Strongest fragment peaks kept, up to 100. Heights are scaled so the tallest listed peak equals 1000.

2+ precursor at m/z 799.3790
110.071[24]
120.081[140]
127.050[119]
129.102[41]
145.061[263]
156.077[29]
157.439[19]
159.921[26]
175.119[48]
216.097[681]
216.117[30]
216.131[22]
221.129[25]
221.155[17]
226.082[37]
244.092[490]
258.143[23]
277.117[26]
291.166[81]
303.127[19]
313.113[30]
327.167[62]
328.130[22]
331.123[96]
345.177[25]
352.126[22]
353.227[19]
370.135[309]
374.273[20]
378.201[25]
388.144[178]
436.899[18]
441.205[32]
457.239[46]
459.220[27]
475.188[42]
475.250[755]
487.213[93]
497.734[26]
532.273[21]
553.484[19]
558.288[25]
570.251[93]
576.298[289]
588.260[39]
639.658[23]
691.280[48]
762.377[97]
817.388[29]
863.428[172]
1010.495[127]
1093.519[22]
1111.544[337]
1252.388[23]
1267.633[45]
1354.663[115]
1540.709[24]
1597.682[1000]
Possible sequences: {"[Carbamidomethyl]-DASGVTFTWTPSSGK": 0.60, "D[Carbamidomethyl]ASGVTFTWTPSSGK": 0.10}
Too few site-determining ions to place the modification firmly.
Neutral mass: 1596.743 Da
Fragment matches (best match): y3 291.17; y4 378.20; y5 475.25; y6 576.30; y7 762.38; y8 863.43; y9 1010.50; y10 1111.54; y12 1267.63; y13 1354.66; b2 244.09; b3 331.12; b4 388.14; b5 487.21; b6 588.26; y1-H2O 129.10; y5-H2O 457.24; y6-H2O 558.29; y10-H2O 1093.52; b2-H2O 226.08; b3-H2O 313.11; b4-H2O 370.14; b6-H2O 570.25; a1 145.06; a2 216.10; a3 303.13; a5 459.22; internal GVT 258.14; internal SGVT 345.18; immonium F 120.08

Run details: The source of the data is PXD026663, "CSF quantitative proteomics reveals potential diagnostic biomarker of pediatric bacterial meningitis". The sample was obtained from Homo sapiens. Recorded for this sample: material: cerebrospinal fluid. Proteins were digested with trypsin. Spectrometer: Q Exactive. The peak lists were processed by MaxQuant, which moves fragments of known charge to their 1+ m/z.